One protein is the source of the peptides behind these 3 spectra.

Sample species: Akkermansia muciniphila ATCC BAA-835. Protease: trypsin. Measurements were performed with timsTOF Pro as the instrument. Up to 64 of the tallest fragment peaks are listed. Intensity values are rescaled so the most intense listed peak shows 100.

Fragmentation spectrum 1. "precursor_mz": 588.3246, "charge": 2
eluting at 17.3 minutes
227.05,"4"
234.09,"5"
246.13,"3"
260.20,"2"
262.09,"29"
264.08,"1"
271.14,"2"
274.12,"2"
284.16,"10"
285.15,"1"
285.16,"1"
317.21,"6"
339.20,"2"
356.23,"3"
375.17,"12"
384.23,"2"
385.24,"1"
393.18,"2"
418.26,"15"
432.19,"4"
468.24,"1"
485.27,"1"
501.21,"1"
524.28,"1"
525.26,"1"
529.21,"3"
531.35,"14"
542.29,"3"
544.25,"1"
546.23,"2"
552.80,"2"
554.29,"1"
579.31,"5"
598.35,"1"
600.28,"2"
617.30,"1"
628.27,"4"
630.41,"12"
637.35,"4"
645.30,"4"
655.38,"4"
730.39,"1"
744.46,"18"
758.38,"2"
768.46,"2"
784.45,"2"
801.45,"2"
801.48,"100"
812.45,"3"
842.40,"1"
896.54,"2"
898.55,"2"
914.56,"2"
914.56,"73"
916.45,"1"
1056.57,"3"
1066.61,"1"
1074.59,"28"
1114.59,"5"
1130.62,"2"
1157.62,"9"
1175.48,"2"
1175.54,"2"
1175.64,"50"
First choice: TC[Carbamidomethyl]IGNVITGIK - 99%
Peak annotations: {"801.48": "y8", "914.56": "y9", "1175.64": "precursor", "262.09": "b2", "1074.59": "y10", "744.46": "y7", "418.26": "y4", "531.35": "y5", "375.17": "b3", "630.41": "y6", "317.21": "y3", "579.31": "precursor-H2O^2", "234.09": "a2", "432.19": "b4", "645.30": "b6", "628.27": "b6-NH3", "1056.57": "y10-H2O", "529.21": "b5-NH3", "246.13": "int C[Carbamidomethyl]I-CO", "546.23": "b5", "260.20": "y2", "271.14": "int GNV", "274.12": "int C[Carbamidomethyl]I", "758.38": "b7", "784.45": "y8-NH3", "896.54": "y9-H2O", "916.45": "b9", "617.30": "a6", "385.24": "int ITGI", "842.40": "b8-NH3", "730.39": "a7", "285.16": "int IGN"}

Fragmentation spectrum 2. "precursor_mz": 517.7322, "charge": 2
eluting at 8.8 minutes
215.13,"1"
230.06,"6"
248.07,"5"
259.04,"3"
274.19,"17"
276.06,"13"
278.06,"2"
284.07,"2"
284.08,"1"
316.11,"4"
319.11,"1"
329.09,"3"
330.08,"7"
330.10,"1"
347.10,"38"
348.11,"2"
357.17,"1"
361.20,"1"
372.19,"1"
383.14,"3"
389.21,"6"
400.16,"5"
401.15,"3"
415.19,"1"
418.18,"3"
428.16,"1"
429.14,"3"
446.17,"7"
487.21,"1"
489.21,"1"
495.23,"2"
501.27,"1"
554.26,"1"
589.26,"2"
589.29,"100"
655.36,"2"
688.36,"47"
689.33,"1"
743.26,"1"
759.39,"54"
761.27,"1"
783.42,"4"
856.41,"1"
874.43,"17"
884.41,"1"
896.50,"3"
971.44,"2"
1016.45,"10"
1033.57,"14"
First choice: C[Carbamidomethyl]DAVAEDVR - 99%
Peak annotations: {"589.29": "y5", "759.39": "y7", "688.36": "y6", "347.10": "b3", "874.43": "y8", "274.19": "y2", "276.06": "b2", "446.17": "b4", "389.21": "y3", "248.07": "a2", "316.11": "int AED", "418.18": "a4", "329.09": "b3-H2O", "761.27": "b7", "357.17": "int DAVA", "319.11": "a3", "743.26": "b7-H2O", "372.19": "y3-NH3", "856.41": "y8-H2O", "428.16": "b4-H2O"}

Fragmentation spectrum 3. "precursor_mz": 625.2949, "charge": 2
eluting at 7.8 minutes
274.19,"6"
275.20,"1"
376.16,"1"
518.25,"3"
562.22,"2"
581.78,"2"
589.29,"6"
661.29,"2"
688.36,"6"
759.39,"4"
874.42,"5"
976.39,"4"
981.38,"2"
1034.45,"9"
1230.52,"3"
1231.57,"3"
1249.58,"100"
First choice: SKC[Carbamidomethyl]DAVAEDVR - 99%
Peak annotations: {"1249.58": "precursor", "1034.45": "y9", "589.29": "y5", "274.19": "y2", "688.36": "y6", "874.42": "y8", "976.39": "b9", "759.39": "y7", "518.25": "y4", "661.29": "b6", "562.22": "b5", "581.78": "y10^2", "376.16": "b3"}

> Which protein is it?
Saccharopine dehydrogenase (Amuc_0148, B2ULU8).

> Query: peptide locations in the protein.
SKCDAVAEDVR (38-48), CDAVAEDVR (40-48), TCIGNVITGIK (307-317).

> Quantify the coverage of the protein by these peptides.
The coverage comes to 22 of 409 residues, or 5%.